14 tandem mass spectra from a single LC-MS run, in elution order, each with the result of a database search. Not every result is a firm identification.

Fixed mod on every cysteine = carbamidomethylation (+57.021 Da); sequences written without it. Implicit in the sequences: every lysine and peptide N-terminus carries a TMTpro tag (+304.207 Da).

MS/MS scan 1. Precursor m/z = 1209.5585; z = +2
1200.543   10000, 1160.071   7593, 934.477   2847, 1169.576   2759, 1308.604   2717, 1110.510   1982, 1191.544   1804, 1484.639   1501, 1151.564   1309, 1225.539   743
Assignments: 1200.543 is parent-18^2, 934.477 is b7, 1308.604 is b10, 1110.510 is y7, 1484.639 is y10, 1225.539 is y8
Matches:
1. TGVAGEDMQDNSGTY[Phospho]GK 0.60

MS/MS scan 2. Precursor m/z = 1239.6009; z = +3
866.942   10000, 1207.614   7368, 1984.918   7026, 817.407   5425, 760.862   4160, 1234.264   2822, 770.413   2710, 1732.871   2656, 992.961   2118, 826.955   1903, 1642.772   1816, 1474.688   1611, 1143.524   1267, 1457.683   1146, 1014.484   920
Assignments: 866.942 is b12^2, 1984.918 is y18, 817.407 is b11^2, 760.862 is b10^2, 770.413 is y7, 1732.871 is b12, 992.961 is y18^2, 1143.524 is y10, 1457.683 is y13, 1014.484 is y9
Matches:
1. EPGRPTPTY[Phospho]HLVPNTSQSQVEEDVSSPPQR 0.50
2. EPGRPT[Phospho]PTYHLVPNTSQSQVEEDVSSPPQR 0.10

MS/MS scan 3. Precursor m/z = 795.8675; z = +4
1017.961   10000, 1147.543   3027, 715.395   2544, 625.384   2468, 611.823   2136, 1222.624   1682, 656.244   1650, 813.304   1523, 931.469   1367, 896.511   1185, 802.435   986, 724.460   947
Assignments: 1147.543 is b8, 715.395 is b4, 625.384 is y3, 931.469 is b6, 802.435 is b5, 724.460 is y4
Matches:
1. SPPESESEPY[Phospho]TFSHPNNGDVSSK 0.60
2. SPPESESEPYTFS[Phospho]HPNNGDVSSK 0.20
3. SPPESESEPYT[Phospho]FSHPNNGDVSSK 0.10

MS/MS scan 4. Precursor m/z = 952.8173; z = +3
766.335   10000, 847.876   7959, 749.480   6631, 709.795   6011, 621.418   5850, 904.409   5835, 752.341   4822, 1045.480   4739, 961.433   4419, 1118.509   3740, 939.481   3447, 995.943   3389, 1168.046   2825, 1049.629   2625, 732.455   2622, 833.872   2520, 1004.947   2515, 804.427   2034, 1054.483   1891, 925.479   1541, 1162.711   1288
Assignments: 766.335 is b9^2, 847.876 is b10^2, 749.480 is y4, 709.795 is b8^2, 621.418 is y3, 904.409 is b11^2, 1045.480 is b14-18^2, 961.433 is b12^2, 1118.509 is b15^2, 995.943 is b13-18^2, 1168.046 is b16^2, 1049.629 is y7, 732.455 is y4-17, 1004.947 is b13^2, 804.427 is b4, 1054.483 is b14^2, 1162.711 is y8
Matches:
1. HFTNPY[Phospho]CNIYLNSVQVAK 0.98
Mass error: -0.9 ppm
Bonds covered: 10 of 17
Order not shown by the fragments: H1-N4, P5-N8, A17-K18

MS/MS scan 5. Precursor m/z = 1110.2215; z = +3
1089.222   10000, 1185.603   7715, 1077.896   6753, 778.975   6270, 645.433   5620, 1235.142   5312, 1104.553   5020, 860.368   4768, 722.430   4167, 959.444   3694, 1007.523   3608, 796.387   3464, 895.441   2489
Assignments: 1185.603 is b20^2, 645.433 is b3, 1235.142 is b21^2, 1104.553 is parent-17^3, 860.368 is y6, 959.444 is y7, 1007.523 is b17^2, 895.441 is y7-64
Matches:
1. VIQPHGGGSNPLEGTQHLQDVPY[Phospho]VM[Oxidation]VR 0.60

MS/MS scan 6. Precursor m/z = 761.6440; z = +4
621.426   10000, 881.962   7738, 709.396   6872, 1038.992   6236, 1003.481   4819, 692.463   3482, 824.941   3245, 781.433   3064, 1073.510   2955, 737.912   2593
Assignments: 621.426 is y3, 881.962 is b14^2, 709.396 is b10^2, 1038.992 is b16^2, 1003.481 is b15^2, 692.463 is y4, 824.941 is b13^2, 781.433 is b12^2, 1073.510 is b17-18^2, 737.912 is b11^2
Matches:
1. SVFMPRPQAVGSSNY[Phospho]ASTSAGLK 0.90
Mass error: -0.9 ppm
Bonds covered: 9 of 22
Order not shown by the fragments: S1-V10, S17-S19, G21-K23

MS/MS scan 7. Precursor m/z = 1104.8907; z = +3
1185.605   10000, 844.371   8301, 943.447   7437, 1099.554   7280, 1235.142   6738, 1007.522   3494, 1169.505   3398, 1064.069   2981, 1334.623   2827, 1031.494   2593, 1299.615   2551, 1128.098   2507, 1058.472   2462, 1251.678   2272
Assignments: 1185.605 is b20^2, 844.371 is y6, 943.447 is y7, 1235.142 is b21^2, 1007.522 is b17^2, 1169.505 is y9-17, 1064.069 is b18^2, 1334.623 is y24^2, 1031.494 is y17^2, 1299.615 is y10, 1128.098 is b19^2, 1058.472 is y8, 1251.678 is b10
Matches:
1. VIQPHGGGSNPLEGTQHLQDVPY[Phospho]VMVR 0.90
Mass error: +1.7 ppm
Bonds covered: 7 of 26
Order not shown by the fragments: V1-Q3, P4-N10, P11-H17, P22-R27

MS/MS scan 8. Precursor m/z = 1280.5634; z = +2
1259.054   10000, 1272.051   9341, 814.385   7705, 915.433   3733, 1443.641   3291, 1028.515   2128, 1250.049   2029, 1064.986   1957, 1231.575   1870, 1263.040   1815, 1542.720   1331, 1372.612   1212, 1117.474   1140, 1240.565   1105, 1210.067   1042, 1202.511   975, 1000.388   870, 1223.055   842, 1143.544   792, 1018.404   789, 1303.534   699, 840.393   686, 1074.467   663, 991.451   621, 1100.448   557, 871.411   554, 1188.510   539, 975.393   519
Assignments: none
Matches: unidentified

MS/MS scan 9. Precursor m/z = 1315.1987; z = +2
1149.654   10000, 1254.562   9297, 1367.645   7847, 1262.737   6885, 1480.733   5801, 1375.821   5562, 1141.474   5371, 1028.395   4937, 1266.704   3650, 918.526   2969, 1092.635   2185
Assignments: 1149.654 is y11, 1254.562 is b7, 1367.645 is b8, 1262.737 is y12, 1480.733 is b9, 1375.821 is y13, 1141.474 is b6, 1028.395 is b5, 1092.635 is y10
Matches:
1. SY[Phospho]DYDLIIIGGGSGGLAAAK 0.45
2. SYDY[Phospho]DLIIIGGGSGGLAAAK 0.45

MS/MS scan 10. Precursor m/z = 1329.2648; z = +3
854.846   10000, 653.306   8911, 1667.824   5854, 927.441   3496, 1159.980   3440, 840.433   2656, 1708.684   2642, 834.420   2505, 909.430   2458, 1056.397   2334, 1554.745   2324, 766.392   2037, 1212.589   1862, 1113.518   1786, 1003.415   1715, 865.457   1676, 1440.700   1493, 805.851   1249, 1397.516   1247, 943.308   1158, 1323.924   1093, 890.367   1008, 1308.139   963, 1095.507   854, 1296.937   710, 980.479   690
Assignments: 854.846 is y13^2, 653.306 is y5, 1667.824 is b12, 927.441 is b6, 1159.980 is y19^2, 1708.684 is y13, 909.430 is b6-18, 1554.745 is b11, 766.392 is y6, 1212.589 is b8, 1113.518 is b7, 1003.415 is y16^2, 865.457 is y7, 1440.700 is b10, 890.367 is y14^2, 1095.507 is b7-18, 980.479 is y8
Matches:
1. TSSEMSWVDLNIPDTPEAPPCY[Phospho]MDVIPEDHR 0.90
Mass error: +3.6 ppm
Bonds covered: 13 of 30
Order not shown by the fragments: T1-S6, D9-L10, P13-T15, P16-E17, P19-M23, P27-R31

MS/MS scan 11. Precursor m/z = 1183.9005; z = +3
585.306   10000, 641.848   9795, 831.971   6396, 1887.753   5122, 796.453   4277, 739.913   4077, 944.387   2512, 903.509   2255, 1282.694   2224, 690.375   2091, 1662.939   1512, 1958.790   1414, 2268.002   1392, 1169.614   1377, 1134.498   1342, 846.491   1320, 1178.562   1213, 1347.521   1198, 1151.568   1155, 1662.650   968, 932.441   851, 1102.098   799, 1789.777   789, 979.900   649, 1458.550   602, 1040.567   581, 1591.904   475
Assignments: 585.306 is b8^2, 641.848 is b9^2, 831.971 is b13^2, 1887.753 is y15, 796.453 is b12^2, 739.913 is b11^2, 944.387 is y15^2, 903.509 is b6, 1282.694 is b9, 690.375 is b10^2, 1662.939 is b13, 1958.790 is y16, 2268.002 is y19, 1169.614 is b8, 1134.498 is y19^2, 846.491 is b5, 1347.521 is y11, 1662.650 is y13, 932.441 is y8, 1102.098 is b17^2, 979.900 is y16^2, 1458.550 is y12-18, 1040.567 is b7, 1591.904 is b12
Matches:
1. ELDALGHELPVLAPQWEGY[Phospho]DELQTDGNR 0.90
Mass error: +0.3 ppm
Bonds covered: 12 of 27
Order not shown by the fragments: E1-L5, P14-Q15, W16-E17, G18-D20, E21-R28

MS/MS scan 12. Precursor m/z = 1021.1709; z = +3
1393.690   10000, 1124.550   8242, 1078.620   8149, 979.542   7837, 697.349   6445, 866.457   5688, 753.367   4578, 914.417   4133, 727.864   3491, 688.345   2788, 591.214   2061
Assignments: 1393.690 is y12, 1124.550 is y9, 1078.620 is b7, 979.542 is b6, 697.349 is y12^2, 866.457 is b5, 753.367 is b4, 914.417 is y7, 688.345 is y12-18^2
Matches:
1. EFGDLLVDNM[Oxidation]DVPATPLSAY[Phospho]QIPR 0.90
Mass error: +2.2 ppm
Bonds covered: 7 of 23
Order not shown by the fragments: E1-D4, D8-V12, P13-T15, P16-L17, S18-R24

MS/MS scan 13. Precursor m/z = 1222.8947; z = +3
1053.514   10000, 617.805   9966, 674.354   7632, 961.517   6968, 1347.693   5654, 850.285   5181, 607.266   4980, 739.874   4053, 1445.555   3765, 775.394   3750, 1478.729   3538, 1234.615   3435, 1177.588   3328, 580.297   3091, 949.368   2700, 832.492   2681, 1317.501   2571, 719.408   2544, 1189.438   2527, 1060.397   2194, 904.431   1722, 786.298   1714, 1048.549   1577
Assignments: 961.517 is b6, 1347.693 is b10, 850.285 is y6, 607.266 is y5, 1445.555 is y11-17, 1478.729 is b11, 1234.615 is b9, 1177.588 is b8, 949.368 is y7, 1317.501 is y10-17, 1189.438 is y9-17, 1060.397 is y8-18, 786.298 is y6-64, 1048.549 is b7
Matches:
1. VAEDLESEGLMAEEVQAVQQQEVY[Phospho]GMM[Oxidation]PR 0.55
2. VAEDLESEGLMAEEVQAVQQQEVY[Phospho]GM[Oxidation]MPR 0.35

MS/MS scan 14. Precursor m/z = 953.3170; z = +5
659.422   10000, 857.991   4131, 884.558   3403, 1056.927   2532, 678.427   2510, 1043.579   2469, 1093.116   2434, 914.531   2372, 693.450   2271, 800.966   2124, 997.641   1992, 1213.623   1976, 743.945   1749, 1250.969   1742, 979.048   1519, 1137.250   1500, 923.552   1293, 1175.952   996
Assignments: 857.991 is y9^2, 884.558 is b6, 678.427 is y6^2, 1043.579 is b13^2, 1093.116 is b14^2, 914.531 is y10^2, 693.450 is y3, 800.966 is y8^2, 997.641 is b7, 743.945 is y7^2, 979.048 is y11^2, 1137.250 is y20^3, 923.552 is y5
Matches:
1. LGLAPQIQDLY[Phospho]GKVDFTEEEINNMKTELEK 0.85
Mass error: +3.2 ppm
Bonds covered: 13 of 29
Order not shown by the fragments: L1-Q6, Q8-L10, Y11-K13, D15-E19, T26-E27, L28-K30

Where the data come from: Sample organism: Homo sapiens. Phosphoproteomics study of how lung adenocarcinoma cells with ROS1 fusions adapt their signalling shortly after ALK/ROS1 kinase inhibition, focusing on Mig6 and EGFR feedback. Patient-derived ROS1 fusion cells (Cuto28) were treated with DMSO, afatinib, crizotinib or entrectinib, alone or combined with afatinib, in triplicate. The samples were TMT-multiplexed with a pooled boosting channel and profiled for tyrosine and global phosphorylation. The sample: strain: Cuto28 (ROS1 fusion lung adenocarcinoma cell line); material: cells. The protease used was trypsin. Acquisition instrument: Q Exactive.